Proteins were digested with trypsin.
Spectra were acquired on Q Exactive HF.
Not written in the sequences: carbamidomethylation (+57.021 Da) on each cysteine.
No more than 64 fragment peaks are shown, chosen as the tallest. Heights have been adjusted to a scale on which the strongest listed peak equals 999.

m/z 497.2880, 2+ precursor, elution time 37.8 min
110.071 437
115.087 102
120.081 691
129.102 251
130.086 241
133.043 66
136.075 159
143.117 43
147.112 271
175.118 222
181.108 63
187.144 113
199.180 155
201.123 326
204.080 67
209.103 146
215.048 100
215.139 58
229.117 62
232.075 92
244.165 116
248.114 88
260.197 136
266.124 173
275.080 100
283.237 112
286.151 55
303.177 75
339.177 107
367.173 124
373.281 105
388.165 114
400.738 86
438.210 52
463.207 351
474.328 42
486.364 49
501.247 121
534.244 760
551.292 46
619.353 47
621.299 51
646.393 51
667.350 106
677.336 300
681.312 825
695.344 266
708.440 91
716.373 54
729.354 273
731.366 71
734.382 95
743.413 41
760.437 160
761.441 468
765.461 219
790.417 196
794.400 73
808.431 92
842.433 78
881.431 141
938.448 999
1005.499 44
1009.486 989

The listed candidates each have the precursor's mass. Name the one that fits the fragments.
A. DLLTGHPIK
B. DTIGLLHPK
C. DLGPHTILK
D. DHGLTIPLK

C

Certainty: 99%
Interpreted peaks: 110.07 imm H | 129.10 y1-18 | 130.09 y1-17 | 147.11 y1 | 201.12 a2 | 229.12 b2 | 260.20 y2 | 373.28 y3 | 474.33 y4 | 621.30 b6 | 708.44 y6 | 716.37 b7-18 | 734.38 b7 | 765.46 y7
Apparently also in the isolation window: ITGAHAGSIFACQR [z=3] - 175.12 y1 | 215.14 b2 | 303.18 y2 | 463.21 y3 | 534.24 y4 | 551.29 b6 | 681.31 y5 | 695.34 b8 | 794.40 y6 | 808.43 b9 | 881.43 y7 | 938.45 y8 | 1009.49 y9